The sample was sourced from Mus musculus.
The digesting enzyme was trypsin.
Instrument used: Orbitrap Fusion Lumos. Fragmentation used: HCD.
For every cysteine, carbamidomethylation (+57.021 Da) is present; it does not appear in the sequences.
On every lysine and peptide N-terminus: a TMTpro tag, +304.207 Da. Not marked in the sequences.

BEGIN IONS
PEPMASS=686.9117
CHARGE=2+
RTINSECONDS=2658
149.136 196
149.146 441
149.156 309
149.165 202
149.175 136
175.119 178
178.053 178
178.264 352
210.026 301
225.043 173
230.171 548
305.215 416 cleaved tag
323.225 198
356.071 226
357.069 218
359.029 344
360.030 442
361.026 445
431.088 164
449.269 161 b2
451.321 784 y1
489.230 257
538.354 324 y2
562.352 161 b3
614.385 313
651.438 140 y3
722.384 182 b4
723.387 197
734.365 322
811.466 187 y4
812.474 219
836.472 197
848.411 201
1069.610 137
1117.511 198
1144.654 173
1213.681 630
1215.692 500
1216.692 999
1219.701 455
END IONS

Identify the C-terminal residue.
K = lysine.

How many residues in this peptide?
7 residues in total.

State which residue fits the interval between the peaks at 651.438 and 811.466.
The two peaks differ by 160.028; this matches cysteine (C) with carbamidomethylation, residue mass 160.031.

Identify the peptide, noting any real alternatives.
GSICLSK [0.99]

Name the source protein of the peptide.
Ceramide transfer protein (Cert1, Q9EQG9), residues 67 to 73.

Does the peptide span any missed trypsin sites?
There are none.

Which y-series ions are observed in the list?
y1, y2, y3 and y4.